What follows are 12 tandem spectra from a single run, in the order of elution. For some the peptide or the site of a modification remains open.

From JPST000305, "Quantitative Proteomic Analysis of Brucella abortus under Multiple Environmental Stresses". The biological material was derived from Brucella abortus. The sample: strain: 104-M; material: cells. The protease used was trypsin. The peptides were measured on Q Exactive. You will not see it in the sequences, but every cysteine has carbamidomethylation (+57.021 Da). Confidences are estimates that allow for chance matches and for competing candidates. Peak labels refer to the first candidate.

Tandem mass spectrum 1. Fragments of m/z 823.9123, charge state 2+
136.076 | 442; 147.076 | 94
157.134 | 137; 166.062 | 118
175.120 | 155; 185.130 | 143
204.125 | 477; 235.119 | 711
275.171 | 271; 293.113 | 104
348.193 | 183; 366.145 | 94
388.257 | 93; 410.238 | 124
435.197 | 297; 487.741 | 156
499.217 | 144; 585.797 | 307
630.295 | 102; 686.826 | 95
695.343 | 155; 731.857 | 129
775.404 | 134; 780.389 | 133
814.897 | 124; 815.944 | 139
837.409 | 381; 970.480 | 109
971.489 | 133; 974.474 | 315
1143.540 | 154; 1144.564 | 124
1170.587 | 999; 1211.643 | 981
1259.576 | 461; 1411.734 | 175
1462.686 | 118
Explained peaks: imm(Y) at 136.076, a2 at 157.134, b2 at 185.130, y3 at 275.171, internal YE at 293.113, b3 at 348.193, y4 at 388.257, y10++ at 487.741, y12++ at 585.797, b12++ at 630.295, b13++ at 686.826, y14++ at 731.857, y8 at 780.389, p-H2O++ at 814.897, y9 at 837.409, y10 at 974.474, y12 at 1170.587, b12 at 1259.576, y14 at 1462.686
Leading candidate: ALYEPVHGSAPDIAGK with a sodium ion in place of a proton (+21.982 Da) (unlocalised) (0.90)

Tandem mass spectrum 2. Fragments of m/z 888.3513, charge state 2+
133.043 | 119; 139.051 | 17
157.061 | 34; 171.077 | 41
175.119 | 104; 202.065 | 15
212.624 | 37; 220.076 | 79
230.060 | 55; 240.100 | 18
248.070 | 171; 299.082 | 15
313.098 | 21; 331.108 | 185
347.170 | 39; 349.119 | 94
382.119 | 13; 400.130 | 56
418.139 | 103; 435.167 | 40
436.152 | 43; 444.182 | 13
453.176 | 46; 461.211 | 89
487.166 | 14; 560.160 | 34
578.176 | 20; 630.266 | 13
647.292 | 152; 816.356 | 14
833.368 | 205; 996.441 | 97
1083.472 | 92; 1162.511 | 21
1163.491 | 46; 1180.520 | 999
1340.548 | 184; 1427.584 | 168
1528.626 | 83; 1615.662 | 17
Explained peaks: a1 at 133.043, y1 at 175.119, a2 at 220.076, b2-H2O at 230.060, b2 at 248.070, b3-H2O at 331.108, y3 at 347.170, b3 at 349.119, b4-H2O at 418.139, b4 at 436.152, y4-NH3 at 444.182, y4 at 461.211, b5-H2O at 578.176, y5-NH3 at 630.266, y5 at 647.292, y6 at 833.368, y7 at 996.441, y8 at 1083.472, y9-H2O at 1162.511, y9-NH3 at 1163.491, y9 at 1180.520, y10 at 1340.548, y11 at 1427.584, y12 at 1528.626, y13 at 1615.662
Leading candidate: CSTSCPSYWWNGDR (0.99)
Theoretical neutral mass: 1774.6828 Da; Error: +3.0 ppm

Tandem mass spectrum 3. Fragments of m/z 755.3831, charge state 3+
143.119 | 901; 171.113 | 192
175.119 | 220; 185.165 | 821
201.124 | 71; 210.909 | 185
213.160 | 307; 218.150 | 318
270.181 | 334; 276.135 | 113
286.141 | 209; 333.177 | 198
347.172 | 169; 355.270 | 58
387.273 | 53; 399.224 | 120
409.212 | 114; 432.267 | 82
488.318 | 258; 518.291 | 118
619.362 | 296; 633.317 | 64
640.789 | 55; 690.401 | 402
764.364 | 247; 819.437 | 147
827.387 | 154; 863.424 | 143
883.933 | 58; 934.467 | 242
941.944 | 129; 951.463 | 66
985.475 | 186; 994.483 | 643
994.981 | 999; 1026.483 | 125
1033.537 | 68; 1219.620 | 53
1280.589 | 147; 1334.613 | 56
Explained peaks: a2 at 185.165, y2-NH3 at 201.124, b2 at 213.160, y2 at 218.150, b3 at 270.181, internal GID at 286.141, y3 at 333.177, internal IGID at 399.224, y5 at 518.291, y6 at 633.317, y7 at 764.364, y16++ at 827.387, y8 at 863.424, y17++ at 883.933, y9 at 934.467, y20++ at 1026.483, y10 at 1033.537, y12 at 1280.589
Leading candidate: VIGIDLGTTNSCVAVMDGKN[+0.9840]AK (0.99)
Theoretical neutral mass: 2263.1188 Da; Error: +3.8 ppm

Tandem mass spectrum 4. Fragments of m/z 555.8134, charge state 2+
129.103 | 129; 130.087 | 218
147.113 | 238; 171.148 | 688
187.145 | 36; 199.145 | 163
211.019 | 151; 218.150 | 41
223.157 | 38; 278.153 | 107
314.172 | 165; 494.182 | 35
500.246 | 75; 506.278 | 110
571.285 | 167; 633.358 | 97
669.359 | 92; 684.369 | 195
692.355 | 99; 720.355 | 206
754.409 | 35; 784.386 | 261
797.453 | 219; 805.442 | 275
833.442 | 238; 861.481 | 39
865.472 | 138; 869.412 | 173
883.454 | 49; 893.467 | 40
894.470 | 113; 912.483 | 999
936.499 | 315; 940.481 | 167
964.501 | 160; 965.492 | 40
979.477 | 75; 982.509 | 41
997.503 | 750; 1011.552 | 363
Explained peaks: no ion series assigned
Leading candidate: unknown

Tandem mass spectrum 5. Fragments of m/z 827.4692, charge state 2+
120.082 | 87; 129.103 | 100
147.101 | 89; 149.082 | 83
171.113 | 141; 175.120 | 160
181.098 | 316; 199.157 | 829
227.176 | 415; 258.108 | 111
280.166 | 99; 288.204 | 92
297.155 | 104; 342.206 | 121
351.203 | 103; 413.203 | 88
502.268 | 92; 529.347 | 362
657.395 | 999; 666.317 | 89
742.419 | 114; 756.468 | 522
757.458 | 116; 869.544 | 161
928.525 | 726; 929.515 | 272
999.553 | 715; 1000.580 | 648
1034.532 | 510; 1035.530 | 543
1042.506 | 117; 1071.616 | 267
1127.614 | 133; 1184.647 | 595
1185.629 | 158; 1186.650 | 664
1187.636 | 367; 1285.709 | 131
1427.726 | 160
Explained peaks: y1-H2O at 129.103, b2 at 171.113, b4-H2O at 351.203, internal PTVN[+0.9840] at 413.203, y7 at 657.395, y15++ at 742.419, y8 at 756.468, y9 at 869.544, y10 at 1000.580, y11 at 1071.616, y12 at 1186.650, y13 at 1285.709
Leading candidate: VAPTVN[+0.9840]AMIVPGSGLVK (0.99)
Theoretical neutral mass: 1652.9171 Da; Error: +4.1 ppm

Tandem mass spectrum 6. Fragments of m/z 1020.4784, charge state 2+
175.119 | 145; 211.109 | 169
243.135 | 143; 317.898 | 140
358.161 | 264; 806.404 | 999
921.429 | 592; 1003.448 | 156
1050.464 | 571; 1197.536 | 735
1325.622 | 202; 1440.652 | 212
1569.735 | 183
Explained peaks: y1 at 175.119, b2-H2O at 211.109, internal EL at 243.135, b3 at 358.161, y7 at 806.404, y8 at 921.429, y9 at 1050.464, y10 at 1197.536, y11 at 1325.622, y12 at 1440.652
Leading candidate: EVELEDKFEN[+0.9840]MGAQMLR (0.98)
Theoretical neutral mass: 2038.9340 Da; Error: +4.1 ppm

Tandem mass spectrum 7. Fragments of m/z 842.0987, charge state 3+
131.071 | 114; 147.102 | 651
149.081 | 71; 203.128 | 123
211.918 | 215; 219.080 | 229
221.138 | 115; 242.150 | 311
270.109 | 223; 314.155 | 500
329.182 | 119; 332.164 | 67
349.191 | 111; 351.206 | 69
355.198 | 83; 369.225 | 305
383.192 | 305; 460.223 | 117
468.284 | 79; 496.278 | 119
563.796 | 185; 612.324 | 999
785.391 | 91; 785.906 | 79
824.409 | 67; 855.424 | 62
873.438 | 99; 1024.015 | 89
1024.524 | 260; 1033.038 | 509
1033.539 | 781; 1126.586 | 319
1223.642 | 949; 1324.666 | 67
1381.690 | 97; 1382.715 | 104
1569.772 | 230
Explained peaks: b2 at 219.080, internal LQ at 242.150, internal PGD at 270.109, b3-H2O at 314.155, internal SLQ at 329.182, b3 at 332.164, y3 at 369.225, internal PGDI at 383.192, b4 at 460.223, internal PGDII at 496.278, y11++ at 563.796, y12++ at 612.324, y16++ at 785.391, y8 at 873.438, y21-H2O++ at 1024.015, b10-H2O at 1024.524, y21++ at 1033.038, y21++ M+1 at 1033.539, y11 at 1126.586, y12 at 1223.642, y16 at 1569.772
Leading candidate: MSLQPGDIISTGTPPGVGMGMKPPR (0.90)
Theoretical neutral mass: 2523.2648 Da; Error: +3.8 ppm

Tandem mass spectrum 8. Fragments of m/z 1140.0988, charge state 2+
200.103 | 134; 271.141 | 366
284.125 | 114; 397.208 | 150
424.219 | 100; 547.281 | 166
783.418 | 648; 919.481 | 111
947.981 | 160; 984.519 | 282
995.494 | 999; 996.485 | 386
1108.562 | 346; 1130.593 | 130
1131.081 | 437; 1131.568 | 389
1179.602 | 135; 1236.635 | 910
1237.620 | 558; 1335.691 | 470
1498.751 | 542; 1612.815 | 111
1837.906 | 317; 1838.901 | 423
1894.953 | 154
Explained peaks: b2 at 200.103, b3 at 271.141, internal GPE at 284.125, internal LGPE at 397.208, b5-NH3 at 424.219, y5 at 547.281, y7 at 783.418, y17++ at 919.481, y18++ at 947.981, y9 at 995.494, y10 at 1108.562, p-H2O++ at 1130.593, p-NH3++ at 1131.081, y11 at 1179.602, y12 at 1236.635, y13 at 1335.691, y14 at 1498.751, y18 at 1894.953
Leading candidate: QAALGPELYVGALPDHVEGVSR via the M+1 peak (0.99)
Theoretical neutral mass: 2277.1753 Da

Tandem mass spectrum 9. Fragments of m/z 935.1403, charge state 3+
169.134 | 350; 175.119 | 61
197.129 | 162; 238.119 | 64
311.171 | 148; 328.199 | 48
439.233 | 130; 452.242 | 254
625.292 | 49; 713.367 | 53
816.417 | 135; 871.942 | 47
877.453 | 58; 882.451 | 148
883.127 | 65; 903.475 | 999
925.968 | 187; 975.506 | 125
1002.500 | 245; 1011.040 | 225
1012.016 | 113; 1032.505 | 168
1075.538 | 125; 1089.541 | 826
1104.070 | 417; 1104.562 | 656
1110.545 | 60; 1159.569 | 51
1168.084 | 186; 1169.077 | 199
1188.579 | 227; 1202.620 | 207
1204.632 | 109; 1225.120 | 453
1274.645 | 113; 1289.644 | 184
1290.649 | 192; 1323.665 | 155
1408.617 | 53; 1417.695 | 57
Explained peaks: no ion series assigned
Leading candidate: no peptide assigned

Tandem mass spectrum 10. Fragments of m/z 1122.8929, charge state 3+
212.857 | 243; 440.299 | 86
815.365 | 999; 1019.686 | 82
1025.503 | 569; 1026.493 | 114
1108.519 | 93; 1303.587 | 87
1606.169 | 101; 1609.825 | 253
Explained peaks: b4 at 440.299, y8 at 815.365, y10 at 1025.503, y12 at 1303.587, b15 at 1609.825
Leading candidate: RLGIPVVAVIDSNCDPDQIDYPIPGNDDAAR via the M+1 peak (0.60)

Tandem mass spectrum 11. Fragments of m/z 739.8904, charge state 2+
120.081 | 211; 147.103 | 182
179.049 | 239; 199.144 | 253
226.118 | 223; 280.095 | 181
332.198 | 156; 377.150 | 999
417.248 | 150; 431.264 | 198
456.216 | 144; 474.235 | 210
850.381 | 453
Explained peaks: imm(F) at 120.081, y1 at 179.049, b2 at 199.144, internal PGA at 226.118, y2 at 280.095, internal LFA at 332.198, y3 at 377.150, internal VLFA at 431.264, internal PGAFT at 474.235, y8 at 850.381
Leading candidate: VVLFAVPGAFTPTC (0.90)
Theoretical neutral mass: 1477.7639 Da; Error: +1.6 ppm

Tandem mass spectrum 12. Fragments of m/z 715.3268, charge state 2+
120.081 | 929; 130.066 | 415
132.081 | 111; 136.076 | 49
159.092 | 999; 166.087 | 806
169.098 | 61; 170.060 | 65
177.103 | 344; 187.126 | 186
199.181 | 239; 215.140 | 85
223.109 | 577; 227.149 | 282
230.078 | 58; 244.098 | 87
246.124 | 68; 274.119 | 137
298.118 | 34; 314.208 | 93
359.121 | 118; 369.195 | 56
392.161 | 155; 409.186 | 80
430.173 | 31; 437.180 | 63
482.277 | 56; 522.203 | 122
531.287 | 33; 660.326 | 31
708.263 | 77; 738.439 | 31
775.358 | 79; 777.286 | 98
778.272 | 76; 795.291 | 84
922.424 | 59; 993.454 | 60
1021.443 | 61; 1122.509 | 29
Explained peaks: imm(F) at 120.081, imm(Y) at 136.076, imm(W) at 159.092, y1 at 166.087, a2 at 199.181, y2 at 223.109, internal DN at 230.078, internal SW-CO at 246.124, internal SW at 274.119, b3 at 314.208, internal DNE at 359.121, y3 at 409.186, internal NEW at 430.173, internal SWY at 437.180, b4-H2O at 482.277
Leading candidate: ILSWYDNEWGF (0.60)